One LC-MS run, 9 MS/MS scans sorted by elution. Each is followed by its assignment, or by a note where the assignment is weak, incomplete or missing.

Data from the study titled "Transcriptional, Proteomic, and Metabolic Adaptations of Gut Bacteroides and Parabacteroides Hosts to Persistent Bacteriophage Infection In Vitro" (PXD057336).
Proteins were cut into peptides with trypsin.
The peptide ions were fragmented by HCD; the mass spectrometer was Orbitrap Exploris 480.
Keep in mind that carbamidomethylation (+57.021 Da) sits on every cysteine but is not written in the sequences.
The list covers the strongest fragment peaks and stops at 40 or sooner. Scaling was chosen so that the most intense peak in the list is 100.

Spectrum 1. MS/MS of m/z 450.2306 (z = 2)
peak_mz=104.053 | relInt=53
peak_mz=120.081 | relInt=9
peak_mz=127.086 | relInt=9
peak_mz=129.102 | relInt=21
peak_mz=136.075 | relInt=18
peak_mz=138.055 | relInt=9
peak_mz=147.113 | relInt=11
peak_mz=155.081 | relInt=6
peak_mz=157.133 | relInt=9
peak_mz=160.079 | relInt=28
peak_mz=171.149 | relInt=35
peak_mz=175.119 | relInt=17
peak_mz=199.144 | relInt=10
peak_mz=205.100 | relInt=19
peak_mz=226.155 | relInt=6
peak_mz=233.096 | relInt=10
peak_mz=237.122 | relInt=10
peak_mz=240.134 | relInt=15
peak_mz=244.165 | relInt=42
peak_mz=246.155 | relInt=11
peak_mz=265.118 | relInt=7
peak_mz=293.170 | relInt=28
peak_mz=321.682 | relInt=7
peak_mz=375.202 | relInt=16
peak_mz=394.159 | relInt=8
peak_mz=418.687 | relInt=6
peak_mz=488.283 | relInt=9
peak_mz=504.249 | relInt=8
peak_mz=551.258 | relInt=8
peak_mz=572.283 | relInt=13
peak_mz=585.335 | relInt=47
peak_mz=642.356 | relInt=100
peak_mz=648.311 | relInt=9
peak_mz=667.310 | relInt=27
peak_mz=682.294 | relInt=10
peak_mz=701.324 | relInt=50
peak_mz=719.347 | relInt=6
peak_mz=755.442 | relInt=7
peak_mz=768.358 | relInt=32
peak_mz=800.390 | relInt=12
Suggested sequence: VVESFYR
Estimated probability: 0.75
Assignments: immonium F (120.081), immonium Y (136.075), a2+ (171.149), y1+ (175.119), b2+ (199.144), y4+ (572.283), y5+ (701.324), y6+ (800.390)
Likely co-fragmented peptide: GSIGPLEAR, charge 2, m/z 450.25; its peaks: y2+ (246.155), y4+ (488.283), y5+ (585.335), y6+ (642.356), y7+ (755.442)

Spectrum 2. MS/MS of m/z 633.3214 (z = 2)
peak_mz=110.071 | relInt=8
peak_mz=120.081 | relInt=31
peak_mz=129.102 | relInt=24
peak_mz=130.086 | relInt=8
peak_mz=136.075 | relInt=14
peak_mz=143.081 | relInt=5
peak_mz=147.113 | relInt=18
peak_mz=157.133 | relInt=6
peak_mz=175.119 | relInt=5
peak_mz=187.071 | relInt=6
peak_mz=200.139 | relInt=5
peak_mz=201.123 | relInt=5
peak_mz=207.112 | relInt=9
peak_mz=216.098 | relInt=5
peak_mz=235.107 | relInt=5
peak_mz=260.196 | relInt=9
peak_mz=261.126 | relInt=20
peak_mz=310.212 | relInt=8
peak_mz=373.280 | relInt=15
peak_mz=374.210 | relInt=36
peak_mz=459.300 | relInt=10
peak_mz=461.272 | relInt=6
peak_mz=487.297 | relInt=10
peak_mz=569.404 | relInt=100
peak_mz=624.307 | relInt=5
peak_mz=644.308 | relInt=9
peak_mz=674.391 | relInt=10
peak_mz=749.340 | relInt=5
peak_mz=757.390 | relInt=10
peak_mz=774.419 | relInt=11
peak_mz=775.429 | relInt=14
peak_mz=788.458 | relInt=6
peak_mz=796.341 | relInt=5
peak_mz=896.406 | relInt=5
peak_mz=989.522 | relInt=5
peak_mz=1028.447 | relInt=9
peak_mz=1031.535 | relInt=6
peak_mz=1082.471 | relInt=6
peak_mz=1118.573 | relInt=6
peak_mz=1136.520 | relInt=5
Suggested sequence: FSNENSEVLVK
Estimated probability: 0.85
Explained intensity: 23%; Backbone bonds with an ion: 4 of 10
Assignments: immonium F (120.081), y1-H2O+ (129.102), y1-NH3+ (130.086), y1+ (147.113), a2+ (207.112), b2+ (235.107), y7+ (788.458), y9+ (1031.535), y10+ (1118.573)

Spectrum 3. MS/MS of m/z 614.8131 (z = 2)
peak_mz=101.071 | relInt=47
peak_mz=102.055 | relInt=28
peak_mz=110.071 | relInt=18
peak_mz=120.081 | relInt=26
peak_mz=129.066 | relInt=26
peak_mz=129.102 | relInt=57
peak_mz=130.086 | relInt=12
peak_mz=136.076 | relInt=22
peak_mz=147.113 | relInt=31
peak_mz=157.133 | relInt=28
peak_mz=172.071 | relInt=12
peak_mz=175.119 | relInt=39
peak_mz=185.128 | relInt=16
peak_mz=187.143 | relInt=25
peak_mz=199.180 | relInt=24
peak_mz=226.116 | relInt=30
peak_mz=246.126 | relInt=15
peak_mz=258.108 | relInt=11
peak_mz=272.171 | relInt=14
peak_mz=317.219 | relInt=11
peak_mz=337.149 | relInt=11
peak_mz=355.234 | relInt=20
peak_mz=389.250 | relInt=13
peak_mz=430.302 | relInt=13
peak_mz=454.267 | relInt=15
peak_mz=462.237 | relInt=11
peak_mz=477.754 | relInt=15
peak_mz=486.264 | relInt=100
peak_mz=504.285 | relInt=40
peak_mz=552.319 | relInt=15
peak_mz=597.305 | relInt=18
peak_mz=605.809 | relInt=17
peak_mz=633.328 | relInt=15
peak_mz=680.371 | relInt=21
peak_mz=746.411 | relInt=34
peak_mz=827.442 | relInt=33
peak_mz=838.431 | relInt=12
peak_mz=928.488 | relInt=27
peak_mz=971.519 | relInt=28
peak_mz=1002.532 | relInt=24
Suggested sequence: GAEPQLEPM(+15.99)LK
Estimated probability: 0.90
Explained intensity: 50%; Backbone bonds with an ion: 6 of 10
Assignments: a2+ (101.071), immonium E (102.055), b2+ (129.066), y1-H2O+ (129.102), y1-NH3+ (130.086), y1+ (147.113), b3+ (258.108), b4-H2O+ (337.149), y8-CH4SO++ (454.267), y8-NH3++ (477.754), y8++ (486.264), y4+ (504.285), precursor-H2O++ (605.809), y5+ (633.328), y6+ (746.411), y8+ (971.519)
Likely co-fragmented peptide: GNQTFQYTIR, charge 2, m/z 614.31; its peaks: b2+ (172.071), y1+ (175.119), y3+ (389.250), y5+ (680.371), y6+ (827.442), y7+ (928.488)

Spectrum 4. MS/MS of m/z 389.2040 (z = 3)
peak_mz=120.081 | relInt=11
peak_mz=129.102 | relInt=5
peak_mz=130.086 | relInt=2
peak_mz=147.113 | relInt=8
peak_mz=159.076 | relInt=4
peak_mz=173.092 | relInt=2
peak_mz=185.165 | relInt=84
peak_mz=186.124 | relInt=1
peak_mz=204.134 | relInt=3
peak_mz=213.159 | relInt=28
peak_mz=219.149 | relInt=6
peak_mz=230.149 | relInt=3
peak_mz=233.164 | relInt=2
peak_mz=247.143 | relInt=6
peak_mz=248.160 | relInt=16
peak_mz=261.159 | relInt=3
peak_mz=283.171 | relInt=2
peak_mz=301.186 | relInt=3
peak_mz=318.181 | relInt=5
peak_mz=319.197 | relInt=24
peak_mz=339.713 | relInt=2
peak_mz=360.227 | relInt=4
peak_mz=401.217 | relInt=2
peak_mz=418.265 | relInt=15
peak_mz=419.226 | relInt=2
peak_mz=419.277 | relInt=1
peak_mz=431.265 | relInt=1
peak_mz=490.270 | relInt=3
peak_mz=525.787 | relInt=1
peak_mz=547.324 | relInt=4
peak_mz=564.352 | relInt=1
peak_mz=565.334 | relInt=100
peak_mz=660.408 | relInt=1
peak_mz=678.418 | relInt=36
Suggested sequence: DAERPFFVGK
Estimated probability: 0.85
Explained intensity: 10%; Backbone bonds with an ion: 4 of 9
Assignments: immonium F (120.081), y1-H2O+ (129.102), y1-NH3+ (130.086), y1+ (147.113), a2+ (159.076), y2-H2O+ (186.124), y2+ (204.134), y8++ (490.270), y9++ (525.787)

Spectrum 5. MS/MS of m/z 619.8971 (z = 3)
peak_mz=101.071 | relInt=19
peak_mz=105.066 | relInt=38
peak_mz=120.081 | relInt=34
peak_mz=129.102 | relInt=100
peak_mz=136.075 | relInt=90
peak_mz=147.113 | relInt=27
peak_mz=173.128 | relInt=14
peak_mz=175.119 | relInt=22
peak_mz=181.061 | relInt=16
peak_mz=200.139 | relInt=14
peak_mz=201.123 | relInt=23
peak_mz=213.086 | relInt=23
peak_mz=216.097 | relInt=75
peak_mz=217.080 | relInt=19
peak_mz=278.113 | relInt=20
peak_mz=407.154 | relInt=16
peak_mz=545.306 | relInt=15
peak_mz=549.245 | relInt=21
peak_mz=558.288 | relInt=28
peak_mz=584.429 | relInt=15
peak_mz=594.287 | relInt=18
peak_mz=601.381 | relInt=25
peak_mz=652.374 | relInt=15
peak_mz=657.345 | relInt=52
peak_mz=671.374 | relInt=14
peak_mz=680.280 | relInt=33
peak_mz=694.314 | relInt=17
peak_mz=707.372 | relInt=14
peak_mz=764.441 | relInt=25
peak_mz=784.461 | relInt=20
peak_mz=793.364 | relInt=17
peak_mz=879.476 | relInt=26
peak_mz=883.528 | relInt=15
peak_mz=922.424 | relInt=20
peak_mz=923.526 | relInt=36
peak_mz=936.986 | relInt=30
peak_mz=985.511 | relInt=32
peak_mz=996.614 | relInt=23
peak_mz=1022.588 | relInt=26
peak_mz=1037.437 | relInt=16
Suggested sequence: unidentified
Several fragments fit a peptide of similar m/z: KLLVILPEANK, charge 2, m/z 619.40; its peaks: y1+ (147.113), y5+ (558.288), y6+ (671.374), y7+ (784.461), y8+ (883.528), y9+ (996.614)

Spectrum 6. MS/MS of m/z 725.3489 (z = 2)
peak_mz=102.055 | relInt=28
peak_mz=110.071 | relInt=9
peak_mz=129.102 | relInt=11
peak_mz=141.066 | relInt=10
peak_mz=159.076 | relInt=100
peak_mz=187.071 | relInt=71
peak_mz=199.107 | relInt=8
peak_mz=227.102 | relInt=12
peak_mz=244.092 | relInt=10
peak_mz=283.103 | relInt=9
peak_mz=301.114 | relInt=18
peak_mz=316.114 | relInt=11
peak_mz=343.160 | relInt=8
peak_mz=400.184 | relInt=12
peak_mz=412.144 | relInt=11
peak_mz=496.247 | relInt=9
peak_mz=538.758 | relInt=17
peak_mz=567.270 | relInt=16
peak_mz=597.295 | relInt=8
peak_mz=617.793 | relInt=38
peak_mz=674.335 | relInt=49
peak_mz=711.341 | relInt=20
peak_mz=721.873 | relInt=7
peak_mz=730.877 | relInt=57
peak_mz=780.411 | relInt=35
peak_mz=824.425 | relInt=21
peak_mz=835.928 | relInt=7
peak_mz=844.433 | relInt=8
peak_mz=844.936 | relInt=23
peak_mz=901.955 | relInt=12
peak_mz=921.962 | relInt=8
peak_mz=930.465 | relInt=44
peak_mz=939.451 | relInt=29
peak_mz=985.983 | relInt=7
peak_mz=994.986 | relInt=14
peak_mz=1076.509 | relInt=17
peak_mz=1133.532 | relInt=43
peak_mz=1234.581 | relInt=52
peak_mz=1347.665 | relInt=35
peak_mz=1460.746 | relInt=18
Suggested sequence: no confident match
Several fragments fit a peptide of similar m/z: DAEGNEVILTGHDINTSAYR, charge 3, m/z 725.68; its peaks: b2+ (187.071), b3+ (316.114), y5+ (597.295), y6+ (711.341), y7+ (824.425), y8+ (939.451), y9+ (1076.509), y10+ (1133.532), y11+ (1234.581), y12+ (1347.665), y13+ (1460.746)

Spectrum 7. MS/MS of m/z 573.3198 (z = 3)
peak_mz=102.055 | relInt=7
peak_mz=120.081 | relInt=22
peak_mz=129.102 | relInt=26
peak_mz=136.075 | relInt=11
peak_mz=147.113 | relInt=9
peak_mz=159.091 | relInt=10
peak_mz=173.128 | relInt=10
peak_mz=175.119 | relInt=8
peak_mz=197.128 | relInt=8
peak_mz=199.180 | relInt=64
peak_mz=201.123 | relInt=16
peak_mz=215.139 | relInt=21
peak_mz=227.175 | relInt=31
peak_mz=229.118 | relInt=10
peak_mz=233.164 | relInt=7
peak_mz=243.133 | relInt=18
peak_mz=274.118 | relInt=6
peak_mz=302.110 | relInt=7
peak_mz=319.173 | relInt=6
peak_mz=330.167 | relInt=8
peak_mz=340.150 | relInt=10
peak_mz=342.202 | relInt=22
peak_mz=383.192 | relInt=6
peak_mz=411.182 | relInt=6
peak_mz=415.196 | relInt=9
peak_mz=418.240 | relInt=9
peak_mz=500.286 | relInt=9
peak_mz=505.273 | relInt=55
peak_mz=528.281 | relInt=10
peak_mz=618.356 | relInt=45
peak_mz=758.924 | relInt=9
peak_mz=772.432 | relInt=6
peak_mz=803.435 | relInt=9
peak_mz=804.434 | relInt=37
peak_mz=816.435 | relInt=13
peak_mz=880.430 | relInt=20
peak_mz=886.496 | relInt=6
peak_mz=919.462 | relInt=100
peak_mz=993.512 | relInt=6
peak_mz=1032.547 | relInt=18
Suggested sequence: not identified
Several fragments fit a peptide of similar m/z: ILDWLSVSGR, charge 2, m/z 573.32; its peaks: y1+ (175.119), b2+ (227.175), y3+ (319.173), b3+ (342.202), y4+ (418.240), y5+ (505.273), b4+ (528.281), y6+ (618.356), y7+ (804.434), y8+ (919.462), y9+ (1032.547)

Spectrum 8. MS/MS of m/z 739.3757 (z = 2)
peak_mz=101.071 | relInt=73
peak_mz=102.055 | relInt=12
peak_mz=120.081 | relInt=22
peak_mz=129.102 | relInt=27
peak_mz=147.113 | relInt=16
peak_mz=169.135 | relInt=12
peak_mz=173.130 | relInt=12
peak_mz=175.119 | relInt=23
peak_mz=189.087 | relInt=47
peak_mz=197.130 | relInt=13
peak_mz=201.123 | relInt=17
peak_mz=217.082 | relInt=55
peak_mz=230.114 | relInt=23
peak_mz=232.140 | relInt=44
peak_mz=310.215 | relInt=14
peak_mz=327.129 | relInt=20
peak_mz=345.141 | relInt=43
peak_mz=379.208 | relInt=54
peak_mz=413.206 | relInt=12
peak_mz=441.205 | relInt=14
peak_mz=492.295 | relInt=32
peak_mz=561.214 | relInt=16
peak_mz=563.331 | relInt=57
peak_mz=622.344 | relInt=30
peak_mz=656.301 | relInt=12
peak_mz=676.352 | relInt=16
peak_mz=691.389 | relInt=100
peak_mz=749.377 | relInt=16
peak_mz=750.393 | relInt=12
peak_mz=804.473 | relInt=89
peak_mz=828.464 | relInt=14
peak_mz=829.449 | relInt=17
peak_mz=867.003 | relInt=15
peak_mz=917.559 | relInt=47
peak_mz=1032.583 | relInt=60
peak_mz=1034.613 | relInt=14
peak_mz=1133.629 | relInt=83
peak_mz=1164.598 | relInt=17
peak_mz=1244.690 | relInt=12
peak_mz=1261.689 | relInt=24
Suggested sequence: unidentified
Several fragments fit a peptide of similar m/z: SEQTDLLQALFGR, charge 2, m/z 739.39; its peaks: y1+ (175.119), b2+ (217.082), y2+ (232.140), b3+ (345.141), y3+ (379.208), y4+ (492.295), b5+ (561.214), y5+ (563.331), y6+ (691.389), y7+ (804.473), y8+ (917.559), y9+ (1032.583), y10+ (1133.629), y11+ (1261.689)

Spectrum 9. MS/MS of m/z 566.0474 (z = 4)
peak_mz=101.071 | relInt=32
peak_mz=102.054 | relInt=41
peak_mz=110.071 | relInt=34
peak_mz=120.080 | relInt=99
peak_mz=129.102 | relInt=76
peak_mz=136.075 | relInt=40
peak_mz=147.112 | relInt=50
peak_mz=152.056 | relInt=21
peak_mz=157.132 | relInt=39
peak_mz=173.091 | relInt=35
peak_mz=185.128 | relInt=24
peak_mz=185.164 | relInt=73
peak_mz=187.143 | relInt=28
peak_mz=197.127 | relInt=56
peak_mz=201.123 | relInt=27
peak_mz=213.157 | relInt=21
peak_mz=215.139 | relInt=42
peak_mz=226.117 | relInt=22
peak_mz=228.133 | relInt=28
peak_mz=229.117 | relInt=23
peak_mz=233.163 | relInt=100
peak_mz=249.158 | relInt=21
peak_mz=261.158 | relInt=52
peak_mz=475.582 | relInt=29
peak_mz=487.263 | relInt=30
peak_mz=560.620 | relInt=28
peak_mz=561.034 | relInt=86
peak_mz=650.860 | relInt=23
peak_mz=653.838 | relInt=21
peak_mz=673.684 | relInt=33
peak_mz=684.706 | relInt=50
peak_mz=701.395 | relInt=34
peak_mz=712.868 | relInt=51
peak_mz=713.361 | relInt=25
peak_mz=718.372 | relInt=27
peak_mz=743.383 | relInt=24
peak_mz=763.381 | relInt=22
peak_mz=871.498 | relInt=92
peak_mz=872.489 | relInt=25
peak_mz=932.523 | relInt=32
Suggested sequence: unassigned